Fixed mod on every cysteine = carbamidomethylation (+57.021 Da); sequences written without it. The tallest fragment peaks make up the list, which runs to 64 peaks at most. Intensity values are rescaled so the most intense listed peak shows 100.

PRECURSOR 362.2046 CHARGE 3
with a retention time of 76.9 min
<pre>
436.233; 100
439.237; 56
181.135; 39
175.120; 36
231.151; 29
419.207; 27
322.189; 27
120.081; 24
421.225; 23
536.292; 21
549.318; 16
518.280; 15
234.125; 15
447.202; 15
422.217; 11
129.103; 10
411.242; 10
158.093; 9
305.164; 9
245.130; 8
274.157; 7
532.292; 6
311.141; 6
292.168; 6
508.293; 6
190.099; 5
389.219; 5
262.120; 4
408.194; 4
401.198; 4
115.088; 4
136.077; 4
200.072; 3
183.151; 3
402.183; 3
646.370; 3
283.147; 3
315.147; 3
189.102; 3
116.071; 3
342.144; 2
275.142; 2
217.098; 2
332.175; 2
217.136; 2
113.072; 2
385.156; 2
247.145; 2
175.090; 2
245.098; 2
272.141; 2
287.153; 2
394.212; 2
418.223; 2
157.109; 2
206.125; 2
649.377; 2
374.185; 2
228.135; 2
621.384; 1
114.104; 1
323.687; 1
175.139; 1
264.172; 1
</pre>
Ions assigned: 120.081 is immonium F, 136.077 is immonium Y, 157.109 is y1-H2O, 158.093 is y1-NH3, 175.120 is y1, 217.136 is FP-CO internal, 228.135 is LN internal, 234.125 is NF-CO internal, 245.130 is FP internal, 262.120 is NF internal, 264.172 is a2, 274.157 is b2-H2O, 275.142 is b2-NH3, 283.147 is YF-CO internal, 292.168 is b2, 305.164 is y2-NH3, 311.141 is YF internal, 322.189 is y2, 323.687 is y5 2+, 408.194 is YFP internal, 411.242 is a3, 418.223 is y3-H2O, 419.207 is y3-NH3, 421.225 is b3-H2O, 436.233 is y3, 439.237 is b3, 508.293 is a4, 518.280 is b4-H2O, 532.292 is y4-NH3, 536.292 is b4, 549.318 is y4, 621.384 is a5, 646.370 is y5, 649.377 is b5
Best match: KYFPLNFR
Conf.: 99%
Could also be: none
Monoisotopic mass: 1083.5866 Da
Precursor error: +5.0 ppm
Intensity explained: 73%
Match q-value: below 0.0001
Residues whose order the peaks leave open: K1-Y2

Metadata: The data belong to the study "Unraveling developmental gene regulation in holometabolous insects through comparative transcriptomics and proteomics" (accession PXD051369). The sample material stems from Bombyx mori. The sample: material: whole animal; time: egg, freshly laid (white); stage: egg. Enzyme: trypsin. MS instrument: Orbitrap Exploris 480 | fragmentation: HCD.